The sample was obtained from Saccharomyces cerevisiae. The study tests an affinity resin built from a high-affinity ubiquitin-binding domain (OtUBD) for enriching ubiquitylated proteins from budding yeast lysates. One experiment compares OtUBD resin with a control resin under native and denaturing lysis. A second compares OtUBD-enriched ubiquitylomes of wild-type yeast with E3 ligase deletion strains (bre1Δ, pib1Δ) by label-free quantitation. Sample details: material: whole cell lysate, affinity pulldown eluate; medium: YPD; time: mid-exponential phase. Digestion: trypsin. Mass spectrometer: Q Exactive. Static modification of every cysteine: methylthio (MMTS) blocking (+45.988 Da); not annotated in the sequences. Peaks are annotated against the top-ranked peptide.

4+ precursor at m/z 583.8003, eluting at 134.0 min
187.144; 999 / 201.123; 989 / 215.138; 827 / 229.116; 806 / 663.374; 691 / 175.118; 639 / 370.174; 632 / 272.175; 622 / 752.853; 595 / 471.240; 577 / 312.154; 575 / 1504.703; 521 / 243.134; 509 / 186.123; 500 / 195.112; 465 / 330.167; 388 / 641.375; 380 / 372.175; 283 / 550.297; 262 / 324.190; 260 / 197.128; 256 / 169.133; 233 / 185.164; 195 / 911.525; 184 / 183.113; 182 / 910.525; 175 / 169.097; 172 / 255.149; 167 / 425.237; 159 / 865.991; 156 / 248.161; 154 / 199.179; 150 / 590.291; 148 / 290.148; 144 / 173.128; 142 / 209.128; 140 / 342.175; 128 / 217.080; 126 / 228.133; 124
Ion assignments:
175.118: y(1)
290.148: y(2)
550.297: y(4)
663.374: y(5)
1504.703: y(12)
752.853: y(12)^2+
229.116: b(2)
330.167: b(3)
312.154: b(3)-H2O
425.237: b(4)-H2O
201.123: a(2)
Matches:
1. IDTILSGKPEEEGYHLFLDR 90%
Elemental formula: C105H162N26O34; Calculated mass: 2331.1747 Da; Share of listed intensity explained: 39%; Source protein: Factor arrest protein 8 (FAR8, Q05040); Residues: 389-408